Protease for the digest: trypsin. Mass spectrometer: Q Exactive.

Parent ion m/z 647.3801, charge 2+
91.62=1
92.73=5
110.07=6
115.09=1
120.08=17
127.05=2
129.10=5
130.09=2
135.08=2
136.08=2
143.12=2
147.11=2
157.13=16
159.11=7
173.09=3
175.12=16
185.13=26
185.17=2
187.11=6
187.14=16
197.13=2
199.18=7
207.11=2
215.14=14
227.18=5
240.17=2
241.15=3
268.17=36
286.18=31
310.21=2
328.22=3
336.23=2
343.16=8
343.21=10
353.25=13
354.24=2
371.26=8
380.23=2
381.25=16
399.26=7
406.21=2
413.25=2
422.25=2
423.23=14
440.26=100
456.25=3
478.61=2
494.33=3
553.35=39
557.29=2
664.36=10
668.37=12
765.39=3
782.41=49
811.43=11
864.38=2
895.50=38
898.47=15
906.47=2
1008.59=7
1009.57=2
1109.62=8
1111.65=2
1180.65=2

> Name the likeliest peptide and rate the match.
LATLLNDIPPAR
Reliability: 0.99

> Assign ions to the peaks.
a(2) = 157.13; int(AT) = 173.09; y(1) = 175.12; b(2) = 185.13; int(TL-CO) = 187.14; int(TL-H2O) = 197.13; int(LL-CO) = 199.18; int(TL) = 215.14; int(LL) = 227.18; b(3)-H2O = 268.17; b(3) = 286.18; int(TLL-H2O) = 310.21; int(TLL) = 328.22; int(LND) = 343.16; y(3) = 343.21; a(4) = 371.26; b(4)-H2O = 381.25; b(4) = 399.26; y(4)-H2O = 422.25; y(4)-NH3 = 423.23; y(4) = 440.26; int(LLND) = 456.25; b(5)-H2O = 494.33; y(5) = 553.35; y(6) = 668.37; y(7)-NH3 = 765.39; y(7) = 782.41; y(8) = 895.50; y(9) = 1008.59; y(10) = 1109.62

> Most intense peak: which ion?
Ion: y(4). m/z: 440.26. Corresponds to the last 4 residues (PPAR), charge 1+.

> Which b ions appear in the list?
b2, b3 and b4.

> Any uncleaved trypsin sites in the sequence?
None.

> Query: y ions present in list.
y1, y3, y4, y5, y6, y7, y8, y9 and y10.